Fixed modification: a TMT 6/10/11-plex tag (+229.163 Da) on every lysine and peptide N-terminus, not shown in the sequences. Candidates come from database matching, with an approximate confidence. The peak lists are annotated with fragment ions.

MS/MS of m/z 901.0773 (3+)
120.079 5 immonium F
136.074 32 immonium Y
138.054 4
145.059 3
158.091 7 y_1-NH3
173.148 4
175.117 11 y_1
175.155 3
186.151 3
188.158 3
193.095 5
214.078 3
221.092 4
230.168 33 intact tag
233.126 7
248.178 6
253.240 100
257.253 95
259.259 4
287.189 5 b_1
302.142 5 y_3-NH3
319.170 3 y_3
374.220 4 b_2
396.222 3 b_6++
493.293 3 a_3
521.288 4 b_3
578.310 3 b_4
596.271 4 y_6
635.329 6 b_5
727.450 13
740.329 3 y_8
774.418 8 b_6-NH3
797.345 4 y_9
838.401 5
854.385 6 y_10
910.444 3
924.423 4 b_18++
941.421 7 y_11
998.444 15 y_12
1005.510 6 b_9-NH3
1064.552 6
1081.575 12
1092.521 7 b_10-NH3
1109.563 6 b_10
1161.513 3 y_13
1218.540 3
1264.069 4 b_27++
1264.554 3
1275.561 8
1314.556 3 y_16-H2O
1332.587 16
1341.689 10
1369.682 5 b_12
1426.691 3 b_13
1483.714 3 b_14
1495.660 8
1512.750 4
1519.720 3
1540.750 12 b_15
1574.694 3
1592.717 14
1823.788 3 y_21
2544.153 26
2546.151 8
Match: GSFGGRSSGSPYGGGYGSGGGSGGYGSR - near certain
Molecular formula: C110[13C]4H166N35[15N]O41
Calculated mass: 2700.2116 Da
Error: -0.6 ppm
Bond coverage: 20 of 27
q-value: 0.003
Taxon: Homo sapiens
Observed mass: 2700.210 Da
Termini: one end was not made by the enzyme

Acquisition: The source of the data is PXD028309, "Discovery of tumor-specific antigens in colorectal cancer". Origin (species): Homo sapiens. The study searches for MHC class I-presented tumor-specific antigens in colorectal cancer using a proteogenomic approach with personalized RNA-seq databases. Immunopeptidomes were profiled from colorectal cancer cell lines (four TMT-multiplexed technical replicates per line) and from patient tumors with matched normal adjacent tissue multiplexed in one run per patient. The sample: material: cells; strain: RKO; clinical group: colorectal carcinoma; extract: MHC class I immunoprecipitation (W6/32); tmt channels: four technical replicates of one cell line (126-129). Digestion was done with trypsin. Which instrument? Orbitrap Exploris 480.